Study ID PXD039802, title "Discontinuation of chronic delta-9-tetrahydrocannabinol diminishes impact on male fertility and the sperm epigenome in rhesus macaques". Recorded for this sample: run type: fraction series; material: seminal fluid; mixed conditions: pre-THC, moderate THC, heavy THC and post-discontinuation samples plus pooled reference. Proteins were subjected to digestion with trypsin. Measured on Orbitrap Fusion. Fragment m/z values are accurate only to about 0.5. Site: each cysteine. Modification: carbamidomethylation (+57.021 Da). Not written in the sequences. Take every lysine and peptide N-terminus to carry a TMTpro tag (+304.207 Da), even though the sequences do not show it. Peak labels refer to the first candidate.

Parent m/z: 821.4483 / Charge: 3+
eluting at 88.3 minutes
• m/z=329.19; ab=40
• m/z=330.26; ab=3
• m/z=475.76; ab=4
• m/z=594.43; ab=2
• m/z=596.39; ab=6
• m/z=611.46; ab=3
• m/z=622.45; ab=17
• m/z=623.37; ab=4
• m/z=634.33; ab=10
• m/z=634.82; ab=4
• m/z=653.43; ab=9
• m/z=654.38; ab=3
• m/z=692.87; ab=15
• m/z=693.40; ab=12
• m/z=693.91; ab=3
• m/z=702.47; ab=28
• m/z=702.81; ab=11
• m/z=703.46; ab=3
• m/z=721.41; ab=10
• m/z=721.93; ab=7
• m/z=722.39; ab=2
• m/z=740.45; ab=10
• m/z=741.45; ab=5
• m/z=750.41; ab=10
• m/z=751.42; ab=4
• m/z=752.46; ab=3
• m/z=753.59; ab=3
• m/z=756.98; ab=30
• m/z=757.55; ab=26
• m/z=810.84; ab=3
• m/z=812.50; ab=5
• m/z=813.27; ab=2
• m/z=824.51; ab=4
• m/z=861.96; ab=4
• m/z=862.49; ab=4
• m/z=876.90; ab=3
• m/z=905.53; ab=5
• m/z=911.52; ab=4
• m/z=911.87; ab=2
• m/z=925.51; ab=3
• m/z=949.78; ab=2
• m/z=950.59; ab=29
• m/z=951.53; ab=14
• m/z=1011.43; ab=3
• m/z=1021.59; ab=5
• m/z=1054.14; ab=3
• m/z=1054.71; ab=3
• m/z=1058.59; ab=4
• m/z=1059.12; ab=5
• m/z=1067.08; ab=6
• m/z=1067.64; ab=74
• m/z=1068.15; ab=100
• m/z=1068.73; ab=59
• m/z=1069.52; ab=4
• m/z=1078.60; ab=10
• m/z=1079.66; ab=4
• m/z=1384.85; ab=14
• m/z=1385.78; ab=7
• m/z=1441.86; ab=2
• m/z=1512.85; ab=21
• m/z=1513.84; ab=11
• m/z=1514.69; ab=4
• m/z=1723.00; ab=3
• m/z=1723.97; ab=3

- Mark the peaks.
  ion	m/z
y3+	329.19
y6+	596.39
b3-H2O+	622.45
b3-H2O+ iso1	623.37
y7+	653.43
y7+ iso1	654.38
b11++	692.87
b12++	721.41
y8+	740.45
y8+ iso1	741.45
b4+	753.59
b13++	756.98
b5+	824.51
b15++	861.96
b16++	905.53
b6+	911.52
y10+	950.59
y10+ iso1	951.53
y11+	1021.59
b20-H2O++	1058.59
b20++	1067.64
y12+	1078.60
y12+ iso1	1079.66
b11+	1384.85
b11+ iso1	1385.78
b12+	1441.86
b13+	1512.85
b13+ iso1	1513.84
b15+	1723.00
b15+ iso1	1723.97

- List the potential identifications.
  SFTLASSETGVGAPISGPGIPGR
Conf.: 99%

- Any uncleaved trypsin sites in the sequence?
  None present.